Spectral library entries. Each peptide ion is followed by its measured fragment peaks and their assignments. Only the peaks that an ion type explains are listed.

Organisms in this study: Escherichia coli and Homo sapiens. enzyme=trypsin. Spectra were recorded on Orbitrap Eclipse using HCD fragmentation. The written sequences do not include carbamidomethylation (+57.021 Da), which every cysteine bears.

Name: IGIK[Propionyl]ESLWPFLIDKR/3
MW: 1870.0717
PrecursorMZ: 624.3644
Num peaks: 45
120.081 27 immonium F
143.118 7 a(2)
159.092 64 immonium W
171.113 6 b(2)
173.128 13 int. SL-CO
175.119 12 y(1)
199.072 3 int. ES-H2O
201.124 8 int. SL
217.082 3 int. ES
217.134 11 int. PF-CO
233.165 5 int. FL-CO
245.129 9 int. PF
261.160 3 int. FL
296.161 4 int. K[Propionyl]E-H2O
298.213 4 int. IK[Propionyl]
303.214 46 y(2)
314.172 12 int. K[Propionyl]E
322.708 3 y(5)++
355.235 8 int. GIK[Propionyl]
358.212 5 int. PFL
401.204 4 int. K[Propionyl]ES
418.241 7 y(3)
444.769 36 y(7)++
468.317 5 b(4)
484.276 6 int. GIK[Propionyl]E
492.285 4 b(8)++
529.969 3 y(12)+++
531.324 9 y(4)
537.809 7 y(8)++
586.325 4 int. PFLID
644.410 26 y(5)
666.383 7 b(6)-H2O
684.393 8 b(6)
702.385 4 y(11)++
769.481 3 a(7)
779.466 9 b(7)-H2O
791.476 23 y(6)
794.448 11 y(12)++
797.476 11 b(7)
879.501 9 y(14)++
888.530 100 y(7)
983.555 7 b(8)
1074.609 10 y(8)
1274.722 3 y(10)
1403.775 4 y(11)
Probability correct: 0.85

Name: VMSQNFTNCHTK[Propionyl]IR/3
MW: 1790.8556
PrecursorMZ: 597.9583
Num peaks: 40
104.053 13 immonium M
110.071 8 immonium H
120.081 12 immonium F
175.119 31 y(1)
203.121 100 a(2)
216.098 35 int. SQ
219.080 5 int. MS
231.116 27 b(2)
234.124 9 int. NF-CO
249.124 5 int. FT
262.119 6 int. NF
288.203 13 y(2)
318.148 6 b(3)
330.141 13 int. SQN
435.735 5 y(6)++
472.325 18 y(3)
492.756 7 y(7)++
534.275 6 y(8)-H2O++
543.280 25 y(8)++
573.372 30 y(4)
607.810 5 y(9)-H2O++
616.815 22 y(9)++
664.831 6 y(10)-H2O++
665.325 14 y(10)-NH3++
673.836 37 y(10)++
710.431 28 y(5)
728.860 5 y(11)-H2O++
729.354 20 y(11)-NH3++
737.863 6 y(11)++
772.376 15 y(12)-H2O++
772.873 24 y(12)-NH3++
781.381 71 y(12)++
838.391 8 y(13)-NH3++
846.901 14 y(13)++
870.461 22 y(6)
984.503 33 y(7)
1068.531 6 y(8)-NH3
1085.551 46 y(8)
1232.618 16 y(9)
1346.661 17 y(10)
Probability correct: 0.90

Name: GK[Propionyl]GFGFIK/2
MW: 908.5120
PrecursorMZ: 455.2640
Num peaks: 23
84.081 62 immonium K-NH3
86.096 58 immonium L/I
120.081 36 immonium F
129.102 29 y(1)-H2O
130.086 17 y(1)-NH3
147.113 32 y(1)
214.155 2 a(2)
225.123 16 b(2)-NH3
242.150 24 b(2)
242.186 4 y(2)-H2O
260.197 24 y(2)
262.119 18 int. GFG
282.145 2 b(3)-NH3
299.171 8 b(3)
318.181 2 int. GFI
352.166 5 int. FGF
407.265 5 y(3)
409.187 21 int. GFGF
426.753 8 y(7)++
464.287 13 y(4)
611.355 10 y(5)
632.319 3 b(6)-H2O
668.376 100 y(6)
Probability correct: 0.90

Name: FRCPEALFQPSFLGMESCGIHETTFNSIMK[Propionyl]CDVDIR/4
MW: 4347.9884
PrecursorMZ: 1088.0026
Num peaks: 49
110.071 6 immonium H
120.080 59 immonium F
167.081 8 int. PS-H2O
175.119 35 y(1)
185.092 8 int. PS
227.102 6 int. PE
233.165 7 int. LF-CO
261.160 8 int. LF
276.134 21 int. FQ
288.203 100 y(2)
314.150 12 int. PSF-H2O
316.169 6 int. MK[Propionyl]
332.161 13 int. PSF
381.174 6 b(6)++
403.231 13 y(3)
437.716 12 b(7)++
502.299 18 y(4)
511.250 8 b(8)++
546.761 7 y(8)++
575.279 12 b(9)++
617.326 10 y(5)
690.303 14 b(5)
761.341 25 b(6)
777.357 47 y(6)
797.401 6 b(13)++
846.430 11 a(7)
874.425 64 b(7)
961.478 46 y(7)
993.500 13 a(8)
1021.493 36 b(8)
1092.518 79 y(8)
1121.559 21 a(9)
1149.552 81 b(9)
1205.600 9 y(9)
1206.604 11 y(9) M+1
1220.062 8 y(20)++
1292.632 16 y(10)
1316.610 7 b(11)-NH3
1333.628 6 b(11)
1370.104 8 y(23)-NH3++
1406.674 8 y(11)
1407.672 9 y(11) M+1
1480.706 8 b(12)
1481.716 8 b(12) M+1
1564.205 12 b(27)-NH3++
1600.732 9 y(27)++
1601.234 32 y(27)++ M+1
1755.851 9 y(14)
1781.864 6 b(15)
Probability correct: 0.90